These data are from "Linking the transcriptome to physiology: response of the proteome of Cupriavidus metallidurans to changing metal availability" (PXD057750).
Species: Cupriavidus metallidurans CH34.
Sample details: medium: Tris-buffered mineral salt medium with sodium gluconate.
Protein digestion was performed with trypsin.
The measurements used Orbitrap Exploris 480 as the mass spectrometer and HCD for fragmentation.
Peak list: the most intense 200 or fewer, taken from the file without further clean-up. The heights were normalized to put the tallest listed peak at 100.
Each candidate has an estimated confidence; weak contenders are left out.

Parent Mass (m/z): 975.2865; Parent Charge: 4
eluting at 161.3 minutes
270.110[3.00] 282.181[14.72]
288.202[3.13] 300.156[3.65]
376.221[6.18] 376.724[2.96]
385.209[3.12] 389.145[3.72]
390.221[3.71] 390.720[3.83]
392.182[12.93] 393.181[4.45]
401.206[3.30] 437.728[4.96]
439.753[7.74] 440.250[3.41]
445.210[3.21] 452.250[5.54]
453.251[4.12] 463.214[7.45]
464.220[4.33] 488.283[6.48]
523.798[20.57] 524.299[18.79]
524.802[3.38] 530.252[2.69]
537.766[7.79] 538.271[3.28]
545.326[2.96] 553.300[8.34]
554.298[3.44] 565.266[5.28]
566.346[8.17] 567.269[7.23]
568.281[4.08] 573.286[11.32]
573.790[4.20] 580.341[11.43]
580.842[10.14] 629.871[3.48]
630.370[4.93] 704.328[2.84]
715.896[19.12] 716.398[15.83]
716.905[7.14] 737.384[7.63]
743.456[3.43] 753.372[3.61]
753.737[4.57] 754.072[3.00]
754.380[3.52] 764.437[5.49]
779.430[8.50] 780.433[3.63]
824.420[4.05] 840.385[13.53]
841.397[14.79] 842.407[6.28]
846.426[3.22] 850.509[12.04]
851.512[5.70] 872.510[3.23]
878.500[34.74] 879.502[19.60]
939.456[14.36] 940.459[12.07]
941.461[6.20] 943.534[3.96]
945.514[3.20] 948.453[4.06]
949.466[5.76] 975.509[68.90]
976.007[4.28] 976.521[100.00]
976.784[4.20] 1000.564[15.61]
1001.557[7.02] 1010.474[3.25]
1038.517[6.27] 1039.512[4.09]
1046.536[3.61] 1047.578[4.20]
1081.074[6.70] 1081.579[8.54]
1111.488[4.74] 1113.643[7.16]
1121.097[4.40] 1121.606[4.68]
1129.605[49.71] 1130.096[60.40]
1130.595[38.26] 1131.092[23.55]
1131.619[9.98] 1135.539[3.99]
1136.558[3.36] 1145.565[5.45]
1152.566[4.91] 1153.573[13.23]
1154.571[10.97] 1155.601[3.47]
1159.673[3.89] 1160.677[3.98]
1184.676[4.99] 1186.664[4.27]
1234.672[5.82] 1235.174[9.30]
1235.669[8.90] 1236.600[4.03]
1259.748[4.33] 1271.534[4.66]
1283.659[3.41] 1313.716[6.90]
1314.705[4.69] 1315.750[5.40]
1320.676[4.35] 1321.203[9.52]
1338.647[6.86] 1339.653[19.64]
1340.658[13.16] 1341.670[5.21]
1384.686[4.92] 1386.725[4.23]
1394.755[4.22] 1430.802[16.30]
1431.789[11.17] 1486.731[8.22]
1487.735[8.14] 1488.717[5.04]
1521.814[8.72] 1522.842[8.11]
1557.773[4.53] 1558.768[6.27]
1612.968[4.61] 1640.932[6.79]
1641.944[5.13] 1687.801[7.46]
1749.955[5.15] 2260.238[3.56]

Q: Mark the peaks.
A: 270.110 = int. GDP; 282.181 = int. PAI; 385.209 = int. IVGD; 390.221 = b7(2+); 439.753 = b8(2+); 440.250 = b8(2+) iso1; 488.283 = b9(2+); 523.798 = b10(2+); 524.299 = b10(2+) iso1; 524.802 = b10(2+) iso2; 545.326 = b5; 553.300 = int. PAIVGD; 554.298 = int. PAIVGD iso1; 580.341 = b11(2+); 580.842 = b11(2+) iso1; 629.871 = b12(2+); 630.370 = y5; 715.896 = b14(2+); 716.398 = b14(2+) iso1; 716.905 = b14(2+) iso2; 743.456 = y6; 764.437 = b15(2+); 779.430 = b7; 780.433 = b7 iso1; 850.509 = a8; 851.512 = a8 iso1; 872.510 = y7; 878.500 = b8; 879.502 = b8 iso1; 943.534 = y8; 1000.564 = y9; 1081.074 = y20(2+); 1081.579 = y20(2+) iso1; 1113.643 = y10; 1121.097 = y21-NH3(2+); 1121.606 = y21-NH3(2+) iso1; 1129.605 = y21(2+); 1159.673 = b11; 1160.677 = b11 iso1; 1184.676 = y11; 1234.672 = y23(2+); 1235.174 = y23(2+) iso1; 1235.669 = y23(2+) iso2; 1283.659 = y24-NH3(2+); 1313.716 = y12; 1315.750 = b13; 1320.676 = y25(2+); 1430.802 = b14; 1521.814 = y14; 1640.932 = b16; 1641.944 = b16 iso1; 1749.955 = y16

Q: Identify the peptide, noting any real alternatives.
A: AGIFRPHVPAIVGDPLPPQSVIDHAEAIGAELWLVGR
Posterior probability: 0.99
Probable second peptide in the scan: YVEAFWNVVSWDFASK (2+), giving 392.182 = b3; 452.250 = y4; 840.385 = y7; 939.456 = y8; 1152.566 = y10; 1338.647 = y11